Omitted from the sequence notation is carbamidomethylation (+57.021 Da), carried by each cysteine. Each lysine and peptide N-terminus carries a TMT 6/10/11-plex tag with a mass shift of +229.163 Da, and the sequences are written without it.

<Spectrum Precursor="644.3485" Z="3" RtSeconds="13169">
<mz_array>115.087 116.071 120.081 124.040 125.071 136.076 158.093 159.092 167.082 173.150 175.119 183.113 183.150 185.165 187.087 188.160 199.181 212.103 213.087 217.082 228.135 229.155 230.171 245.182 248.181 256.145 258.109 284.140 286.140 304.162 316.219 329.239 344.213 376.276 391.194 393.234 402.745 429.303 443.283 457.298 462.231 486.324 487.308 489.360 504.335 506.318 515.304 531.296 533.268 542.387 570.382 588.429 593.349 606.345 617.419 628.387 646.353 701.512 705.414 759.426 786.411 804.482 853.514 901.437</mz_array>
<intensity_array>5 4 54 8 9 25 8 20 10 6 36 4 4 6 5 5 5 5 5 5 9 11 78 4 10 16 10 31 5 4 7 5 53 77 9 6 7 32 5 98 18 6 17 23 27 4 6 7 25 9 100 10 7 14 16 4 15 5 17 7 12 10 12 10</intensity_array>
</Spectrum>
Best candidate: NLLPWLDGM[Oxidation]LAASER
Confidence: 99%
Modifications: oxidation on M9
Elemental formula: C83[13C]4H140N21[15N]O25S
Monoisotopic mass: 1930.0185 Da
Error: +2.7 ppm
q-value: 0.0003
Precursor neutral mass: 1930.024 Da
Annotated peaks: y1 = 175.119, y2 = 304.162, y3 = 391.194, y4 = 462.231, y5 = 533.268, y6 = 646.353, b1 = 344.213, b2 = 457.298, b3 = 570.382, b5 = 853.514, y1-NH3 = 158.093, y8-CH4SO = 786.411, y9-CH4SO = 901.437, a1 = 316.219, a2 = 429.303, a3 = 542.387, int(SE) = 217.082, int(PW-CO) = 256.145, int(PW) = 284.140, int(LDG) = 286.140, Imm-W = 159.092, cleaved tag = 230.171

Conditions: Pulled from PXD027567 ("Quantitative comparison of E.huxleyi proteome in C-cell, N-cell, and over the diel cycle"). The sample was prepared from Emiliania huxleyi. Enzymatic digestion was performed using trypsin. For these measurements the instrument was Q Exactive HF and fragmentation was done by HCD.